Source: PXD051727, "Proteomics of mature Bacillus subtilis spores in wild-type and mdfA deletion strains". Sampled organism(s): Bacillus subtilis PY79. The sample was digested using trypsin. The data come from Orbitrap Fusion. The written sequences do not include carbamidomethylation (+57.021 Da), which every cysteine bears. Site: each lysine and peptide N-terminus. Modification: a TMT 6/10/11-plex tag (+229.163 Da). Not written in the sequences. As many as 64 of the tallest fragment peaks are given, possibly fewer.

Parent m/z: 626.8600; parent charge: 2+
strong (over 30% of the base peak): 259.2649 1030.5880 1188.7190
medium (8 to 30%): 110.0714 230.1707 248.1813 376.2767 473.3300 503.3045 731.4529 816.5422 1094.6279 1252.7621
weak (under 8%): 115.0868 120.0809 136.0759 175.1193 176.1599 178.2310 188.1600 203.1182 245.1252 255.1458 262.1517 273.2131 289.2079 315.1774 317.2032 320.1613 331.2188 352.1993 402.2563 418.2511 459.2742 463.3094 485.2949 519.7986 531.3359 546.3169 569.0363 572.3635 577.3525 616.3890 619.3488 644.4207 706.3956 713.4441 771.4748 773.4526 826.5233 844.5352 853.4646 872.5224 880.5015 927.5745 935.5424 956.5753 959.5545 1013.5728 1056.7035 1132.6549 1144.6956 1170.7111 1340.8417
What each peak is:
175.1193 → y1
262.1517 → y2
317.2032 → b1
418.2511 → b2
531.3359 → b3
644.4207 → b4
731.4529 → b5
844.5352 → b6
245.1252 → y2-NH3
771.4748 → y7-CH4SO
872.5224 → y8-CH4SO
713.4441 → b5-H2O
826.5233 → b6-H2O
927.5745 → b7-CH4SO
289.2079 → a1
816.5422 → a6
230.1707 → tag ion
Match: STLLSIM[Oxidation]SR (0.90)
Modified residues: oxidation on M7; Molecular formula: C50[13C]4H98N13[15N]O17S; Mass error: -0.4 ppm; Share of listed intensity explained: 19%; Bond coverage: 8 of 8; Source protein: Petrobactin import ATP-binding protein YclP (yclP, P94420); Location: 41-49; Order not shown by the fragments: none